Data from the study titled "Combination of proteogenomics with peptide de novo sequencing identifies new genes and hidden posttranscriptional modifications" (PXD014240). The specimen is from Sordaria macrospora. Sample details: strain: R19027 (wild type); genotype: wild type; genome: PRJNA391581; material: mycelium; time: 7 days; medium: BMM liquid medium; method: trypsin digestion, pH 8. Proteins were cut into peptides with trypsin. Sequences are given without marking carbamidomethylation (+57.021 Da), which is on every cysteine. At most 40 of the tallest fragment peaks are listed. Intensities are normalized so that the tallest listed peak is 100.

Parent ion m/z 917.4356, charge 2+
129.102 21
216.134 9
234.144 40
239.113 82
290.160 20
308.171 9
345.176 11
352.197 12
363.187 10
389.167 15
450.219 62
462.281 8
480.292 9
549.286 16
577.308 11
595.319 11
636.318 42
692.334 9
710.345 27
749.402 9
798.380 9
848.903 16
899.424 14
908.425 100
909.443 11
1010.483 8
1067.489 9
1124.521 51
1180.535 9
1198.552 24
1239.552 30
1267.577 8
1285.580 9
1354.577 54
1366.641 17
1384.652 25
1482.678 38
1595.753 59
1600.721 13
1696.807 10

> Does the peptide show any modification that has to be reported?
Yes; deamidation on N6.

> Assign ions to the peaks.
234.144 y2 +SK
363.187 y3 +E
450.219 y4 +S
549.286 y5 +V
636.318 y6 +S
749.402 y7 +I
1010.483 y9 +TC
1124.521 y11 +GG
1239.552 y12 +N[Deamidated]
1354.577 y13 +D
1482.678 y14 +K
1595.753 y15 +L
798.380 y15++
1696.807 y16 +T
848.903 y16++
239.113 b2 +HT
352.197 b3 +L
480.292 b4 +K
595.319 b5 +D
710.345 b6 +N[Deamidated]
1198.552 b11
1285.580 b12 +S
1384.652 b13 +V
1600.721 b15 +SE
129.102 y1-H2O
216.134 y2-H2O
345.176 y3-H2O
462.281 b4-H2O
577.308 b5-H2O
692.334 b6-H2O
1180.535 b11-H2O
1267.577 b12-H2O
1366.641 b13-H2O
908.425 precursor-H2O++

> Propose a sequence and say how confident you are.
HTLKDN[Deamidated]GGTCISVSESK
Confidence: firm

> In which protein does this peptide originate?
Pyrroloquinoline quinone-dependent pyranose dehydrogenase beta-propeller domain-containing protein (SMACR_09305, A0A8S8ZWW0), residues 76 to 92.

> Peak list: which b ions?
b2, b3, b4, b5, b6, b11, b12, b13 and b15.

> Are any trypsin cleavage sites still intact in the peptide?
1 altogether: after K4.